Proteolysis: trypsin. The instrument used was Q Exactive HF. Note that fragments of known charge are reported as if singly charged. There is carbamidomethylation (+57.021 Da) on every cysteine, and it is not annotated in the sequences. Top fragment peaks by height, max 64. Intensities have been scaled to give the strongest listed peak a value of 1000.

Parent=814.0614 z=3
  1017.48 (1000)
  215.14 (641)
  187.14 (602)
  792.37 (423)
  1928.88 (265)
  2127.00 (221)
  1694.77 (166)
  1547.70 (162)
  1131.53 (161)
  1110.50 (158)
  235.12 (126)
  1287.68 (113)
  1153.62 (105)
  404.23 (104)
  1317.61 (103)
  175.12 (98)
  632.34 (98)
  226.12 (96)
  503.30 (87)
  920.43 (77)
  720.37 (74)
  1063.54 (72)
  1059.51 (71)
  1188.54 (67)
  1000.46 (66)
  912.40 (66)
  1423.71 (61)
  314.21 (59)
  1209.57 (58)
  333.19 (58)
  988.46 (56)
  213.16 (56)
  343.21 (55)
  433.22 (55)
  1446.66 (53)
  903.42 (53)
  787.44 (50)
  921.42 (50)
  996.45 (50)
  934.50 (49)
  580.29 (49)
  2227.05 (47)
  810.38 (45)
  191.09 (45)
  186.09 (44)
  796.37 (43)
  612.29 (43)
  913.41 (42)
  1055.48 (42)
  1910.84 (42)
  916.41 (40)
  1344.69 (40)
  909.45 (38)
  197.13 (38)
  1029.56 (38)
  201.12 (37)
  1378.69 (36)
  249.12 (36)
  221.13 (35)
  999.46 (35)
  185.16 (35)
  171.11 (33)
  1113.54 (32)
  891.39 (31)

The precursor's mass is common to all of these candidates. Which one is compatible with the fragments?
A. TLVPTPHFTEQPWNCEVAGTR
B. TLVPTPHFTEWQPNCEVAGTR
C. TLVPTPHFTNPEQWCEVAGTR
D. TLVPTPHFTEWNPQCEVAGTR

D, which is TLVPTPHFTEWNPQCEVAGTR. For the b and y ions, the match counts are 16 for A, 17 for B, 15 for C and 20 for D.

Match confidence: firm, 99%
Assignments: int(VA) = 171.11, y1 = 175.12, int(LV-CO) = 185.16, a2 = 187.14, b2-H2O = 197.13, int(LV) = 213.16, b2 = 215.14, int(FT-CO) = 221.13, int(PQ) = 226.12, int(PH) = 235.12, int(FT) = 249.12, b3 = 314.21, y3 = 333.19, y4 = 404.23, int(PTPH) = 433.22, y5 = 503.30, int(PTPHF) = 580.29, int(PHFTE) = 612.29, y6 = 632.34, y7 = 792.37, y15++ = 916.41, y8 = 920.43, y9-H2O = 999.46, y9-NH3 = 1000.46, y9 = 1017.48, y18-NH3++ = 1055.48, y19++ = 1113.54, y10 = 1131.53, y11 = 1317.61, b12 = 1423.71, y12 = 1446.66, y13 = 1547.70, y14 = 1694.77, y16 = 1928.88, y18 = 2127.00